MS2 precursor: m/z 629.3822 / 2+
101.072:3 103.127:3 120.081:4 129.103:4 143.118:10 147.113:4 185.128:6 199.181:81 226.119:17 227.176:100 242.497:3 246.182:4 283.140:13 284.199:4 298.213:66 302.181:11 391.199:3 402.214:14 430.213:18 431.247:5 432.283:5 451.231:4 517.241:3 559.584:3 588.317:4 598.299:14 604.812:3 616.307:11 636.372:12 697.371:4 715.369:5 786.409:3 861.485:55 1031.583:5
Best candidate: LIAVPQGFSVVK 99%
Theoretical neutral mass: 1256.7493 Da; Precursor mass error: +0.5 ppm; Matched intensity: 81%; Bond coverage: 7 of 11; Neutral mass: 1256.750 Da; Specificity: one end was not made by the enzyme; Order taken from the database: P5-Q6, G7-F8, S9-V10
Fragment ions:
101.072	immonium Q
120.081	immonium F
129.103	y1-18
147.113	y1
185.128	internal IA
199.181	a2
226.119	internal PQ
227.176	b2
246.182	y2
283.140	internal PQG
284.199	internal IAV
298.213	b3
391.199	internal GFSV
431.247	y8(2+)
432.283	y4
517.241	internal PQGFS
616.307	internal PQGFSV
636.372	y6
861.485	y8
1031.583	y10

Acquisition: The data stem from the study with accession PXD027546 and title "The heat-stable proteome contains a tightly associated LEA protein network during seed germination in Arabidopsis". Sample organism: Arabidopsis thaliana. Experimental condition: strain: Col-0; genotype: wild type; extract: heat-stable protein fraction. The protease used was trypsin. Precursors were fragmented using HCD; instrument: Q Exactive HF.